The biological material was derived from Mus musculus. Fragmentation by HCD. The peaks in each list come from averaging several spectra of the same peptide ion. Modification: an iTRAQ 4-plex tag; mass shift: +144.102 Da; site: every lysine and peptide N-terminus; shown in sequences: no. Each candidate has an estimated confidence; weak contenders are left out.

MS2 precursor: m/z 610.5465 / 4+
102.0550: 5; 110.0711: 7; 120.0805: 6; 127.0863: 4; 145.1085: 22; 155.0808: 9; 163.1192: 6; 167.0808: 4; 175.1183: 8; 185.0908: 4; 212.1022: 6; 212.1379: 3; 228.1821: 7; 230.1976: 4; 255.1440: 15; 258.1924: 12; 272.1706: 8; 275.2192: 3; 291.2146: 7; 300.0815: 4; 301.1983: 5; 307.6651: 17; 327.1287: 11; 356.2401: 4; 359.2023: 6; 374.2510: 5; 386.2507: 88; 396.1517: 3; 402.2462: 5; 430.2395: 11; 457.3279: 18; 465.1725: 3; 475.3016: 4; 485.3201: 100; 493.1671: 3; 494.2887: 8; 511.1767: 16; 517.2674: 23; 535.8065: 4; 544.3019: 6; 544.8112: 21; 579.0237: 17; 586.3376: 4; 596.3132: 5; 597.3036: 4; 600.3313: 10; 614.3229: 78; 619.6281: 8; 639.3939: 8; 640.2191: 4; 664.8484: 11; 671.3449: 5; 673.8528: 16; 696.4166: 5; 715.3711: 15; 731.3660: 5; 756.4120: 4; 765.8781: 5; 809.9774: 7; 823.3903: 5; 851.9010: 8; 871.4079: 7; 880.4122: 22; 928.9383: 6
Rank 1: LQVPGGDS[+79.9663]DEETKTPSASPR
How sure: medium
Runners-up: LQVPGGDSDEET[+79.9663]KTPSASPR - very low
Ions assigned for the first candidate: imm E = 102.0550, PG-CO internal = 127.0863, whole tag = 145.1085, PG internal = 155.0808, PS-H2O internal = 167.0808, y_1 = 175.1183, PS internal = 185.0908, PGG internal = 212.1022, a_1 = 230.1976, y_2-NH3 = 255.1440, b_1 = 258.1924, y_2 = 272.1706, y_6++ = 307.6651, PGGD internal = 327.1287, TK-H2O internal = 356.2401, y_3 = 359.2023, TK internal = 374.2510, b_2 = 386.2507, y_4 = 430.2395, a_3 = 457.3279, TKT internal = 475.3016, b_3 = 485.3201, y_8++ = 494.2887, y_5 = 517.2674, y_9-H2O++ = 535.8065, y_9++ = 544.8112, y_6-H2O = 596.3132, y_10-H2O++ = 600.3313, y_6 = 614.3229, b_5 = 639.3939, y_11-H2O++ = 664.8484, y_11++ = 673.8528, b_6 = 696.4166, y_7 = 715.3711, y_12++ = 731.3660, y_13-H3PO4++ = 765.8781, y_14-H3PO4++ = 823.3903, y_15-H3PO4++ = 851.9010, y_16-H3PO4++ = 880.4122, y_17-H3PO4++ = 928.9383